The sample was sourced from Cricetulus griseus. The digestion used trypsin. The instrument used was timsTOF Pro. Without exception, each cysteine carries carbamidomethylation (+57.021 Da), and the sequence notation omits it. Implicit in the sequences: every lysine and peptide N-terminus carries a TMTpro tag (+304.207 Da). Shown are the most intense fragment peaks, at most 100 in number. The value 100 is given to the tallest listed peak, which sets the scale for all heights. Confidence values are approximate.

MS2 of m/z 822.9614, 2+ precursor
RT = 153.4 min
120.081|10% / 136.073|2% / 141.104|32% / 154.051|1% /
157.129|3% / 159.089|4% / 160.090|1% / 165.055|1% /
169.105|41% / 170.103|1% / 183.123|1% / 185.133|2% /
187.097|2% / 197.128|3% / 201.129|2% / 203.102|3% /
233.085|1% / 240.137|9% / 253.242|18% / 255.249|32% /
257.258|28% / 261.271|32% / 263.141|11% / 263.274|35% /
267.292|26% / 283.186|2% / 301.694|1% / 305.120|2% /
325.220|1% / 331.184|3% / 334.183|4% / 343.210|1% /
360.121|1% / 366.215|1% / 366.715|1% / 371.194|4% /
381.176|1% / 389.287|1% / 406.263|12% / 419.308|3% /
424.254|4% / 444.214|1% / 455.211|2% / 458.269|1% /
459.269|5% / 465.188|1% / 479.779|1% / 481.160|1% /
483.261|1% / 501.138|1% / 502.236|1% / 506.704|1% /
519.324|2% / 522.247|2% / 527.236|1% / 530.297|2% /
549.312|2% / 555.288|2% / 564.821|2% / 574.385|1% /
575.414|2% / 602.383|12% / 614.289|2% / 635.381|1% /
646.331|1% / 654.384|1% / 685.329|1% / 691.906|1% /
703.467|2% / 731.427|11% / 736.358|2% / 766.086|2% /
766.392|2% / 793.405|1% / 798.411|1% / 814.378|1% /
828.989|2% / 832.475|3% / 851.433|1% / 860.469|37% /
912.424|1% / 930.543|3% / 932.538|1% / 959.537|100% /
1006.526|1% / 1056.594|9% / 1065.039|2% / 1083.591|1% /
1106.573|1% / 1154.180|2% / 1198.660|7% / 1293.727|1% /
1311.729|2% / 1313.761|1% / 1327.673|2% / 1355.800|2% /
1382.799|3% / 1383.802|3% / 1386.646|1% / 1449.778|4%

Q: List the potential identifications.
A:
- TPVEEVPAAIAPF: very high

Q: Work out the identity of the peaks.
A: b6 959.537, b5 860.469, b1 406.263, b3 602.383, b4 731.427, y2 263.141, imm(F) 120.081, b7 1056.594, b9 1198.660, int PAAIA 424.254, a5 832.475, b11 iso1 1383.802, b11 1382.799, int PVEE 455.211, b10-H2O 1293.727, a3 574.385